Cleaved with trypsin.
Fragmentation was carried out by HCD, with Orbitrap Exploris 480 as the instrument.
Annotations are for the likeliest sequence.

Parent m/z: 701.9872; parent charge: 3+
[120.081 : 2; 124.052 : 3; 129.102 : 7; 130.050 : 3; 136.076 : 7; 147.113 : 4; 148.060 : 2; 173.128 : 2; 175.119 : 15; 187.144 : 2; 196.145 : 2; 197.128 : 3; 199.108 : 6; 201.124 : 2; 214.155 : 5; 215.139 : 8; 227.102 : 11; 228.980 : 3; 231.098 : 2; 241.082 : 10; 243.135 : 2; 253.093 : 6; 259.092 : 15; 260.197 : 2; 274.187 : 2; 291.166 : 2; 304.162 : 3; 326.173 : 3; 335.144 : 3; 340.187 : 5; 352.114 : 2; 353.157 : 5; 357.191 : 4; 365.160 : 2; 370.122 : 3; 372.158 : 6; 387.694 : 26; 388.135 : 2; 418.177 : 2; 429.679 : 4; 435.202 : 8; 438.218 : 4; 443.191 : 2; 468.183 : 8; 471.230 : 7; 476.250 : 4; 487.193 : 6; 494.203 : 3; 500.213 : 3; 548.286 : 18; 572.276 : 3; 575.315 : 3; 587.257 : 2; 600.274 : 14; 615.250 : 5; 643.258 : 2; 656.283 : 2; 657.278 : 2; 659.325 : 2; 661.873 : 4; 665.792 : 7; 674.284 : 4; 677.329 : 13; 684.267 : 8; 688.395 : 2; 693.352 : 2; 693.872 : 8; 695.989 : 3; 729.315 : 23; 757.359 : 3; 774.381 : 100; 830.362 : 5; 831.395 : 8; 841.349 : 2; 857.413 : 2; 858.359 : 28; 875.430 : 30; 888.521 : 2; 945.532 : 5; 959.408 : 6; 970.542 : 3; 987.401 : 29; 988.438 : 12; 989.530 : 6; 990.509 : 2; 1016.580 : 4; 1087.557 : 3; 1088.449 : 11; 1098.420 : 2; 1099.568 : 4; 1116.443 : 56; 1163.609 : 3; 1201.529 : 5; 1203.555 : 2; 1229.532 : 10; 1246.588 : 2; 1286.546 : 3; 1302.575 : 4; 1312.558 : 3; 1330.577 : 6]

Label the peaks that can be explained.
ion	m/z
y1	175.119
y2	304.162
y3	435.202
y4	548.286
y5	677.329
y6	774.381
y6^2+	387.694
y7	875.430
y7^2+	438.218
y10	1246.588
b3	357.191
b4	471.230
b5	600.274
b6	729.315
b6^2+	365.160
b7	858.359
b7^2+	429.679
b8	987.401
b8^2+	494.203
b9	1116.443
b10	1229.532
b11	1330.577
b11^2+	665.792
y3-NH3	418.177
y6-NH3	757.359
y7-H2O	857.413
b11-H2O	1312.558
b11-NH3^2+	657.278
a5	572.276
a7	830.362
a8	959.408
a9	1088.449
a10	1201.529
a11	1302.575
precursor-H2O^3+	695.989
LT-CO internal	187.144
LT-H2O internal	197.128
TP internal	199.108
LT internal	215.139
PE internal	227.102
EE-CO internal	231.098
EE-H2O internal	241.082
EL internal	243.135
EE internal	259.092
PEL internal	340.187
EEE-H2O internal	370.122
EEE internal	388.135

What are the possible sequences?
RAENEEEEELTPELMER
Confidence: very strong